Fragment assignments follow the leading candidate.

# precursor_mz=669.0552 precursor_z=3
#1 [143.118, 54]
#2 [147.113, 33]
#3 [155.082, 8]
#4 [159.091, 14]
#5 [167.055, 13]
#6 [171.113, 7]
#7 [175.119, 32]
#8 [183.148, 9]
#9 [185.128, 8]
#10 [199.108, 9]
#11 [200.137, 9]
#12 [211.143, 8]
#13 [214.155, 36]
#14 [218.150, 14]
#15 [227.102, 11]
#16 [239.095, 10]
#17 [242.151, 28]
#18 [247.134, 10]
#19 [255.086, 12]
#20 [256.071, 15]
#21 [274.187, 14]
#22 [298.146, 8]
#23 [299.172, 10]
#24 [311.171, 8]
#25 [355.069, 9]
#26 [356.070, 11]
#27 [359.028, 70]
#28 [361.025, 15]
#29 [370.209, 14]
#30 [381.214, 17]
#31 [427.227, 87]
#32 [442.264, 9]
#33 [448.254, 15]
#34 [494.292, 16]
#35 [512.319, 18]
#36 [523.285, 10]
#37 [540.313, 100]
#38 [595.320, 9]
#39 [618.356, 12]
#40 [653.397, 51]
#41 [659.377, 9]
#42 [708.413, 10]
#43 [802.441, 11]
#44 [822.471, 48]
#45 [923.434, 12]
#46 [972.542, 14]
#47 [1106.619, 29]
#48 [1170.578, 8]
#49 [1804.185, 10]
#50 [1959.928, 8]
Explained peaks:
147.113: y1 +K
218.150: y2 +A
381.214: y3 +Y
494.292: y4 +L
822.471: y8
1106.619: y12
171.113: b1 +(cam)-I
242.151: b2 +A
299.172: b3 +G
370.209: b4 +A
427.227: b5 +G
540.313: b6 +L
653.397: b7 +L
200.137: y2-H2O
143.118: a1
214.155: a2
512.319: a6
Best match: (cam)-IAGAGLLFVGGGIGGTILYAK - 0.90
Modifications: carbamidomethylation on the N-terminus | Explained intensity: 57% | Backbone bonds with an ion: 13 of 20 | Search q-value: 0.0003 | Protein: MICOS complex subunit MIC60 (IMMT, Q16891) | Protein's organism: Homo sapiens | Precursor neutral mass: 2004.144 Da | Residues the ladder does not order: F8-V9, G10-I13, G14-I17

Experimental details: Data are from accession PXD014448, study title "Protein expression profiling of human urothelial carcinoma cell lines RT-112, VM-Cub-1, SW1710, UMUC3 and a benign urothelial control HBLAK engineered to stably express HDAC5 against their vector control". Organism: Homo sapiens. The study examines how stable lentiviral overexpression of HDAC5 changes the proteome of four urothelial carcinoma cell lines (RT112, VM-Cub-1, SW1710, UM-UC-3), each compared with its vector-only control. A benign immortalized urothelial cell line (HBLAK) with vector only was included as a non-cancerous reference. Experimental condition: strain: RT-112; material: cultured cells; genotype: HDAC5 overexpression (lentiviral); health: urothelial carcinoma; medium: DMEM GlutaMAX with 10% fetal calf serum. Digestion: trypsin. Peptides were fragmented with HCD and the spectra were recorded on Q Exactive.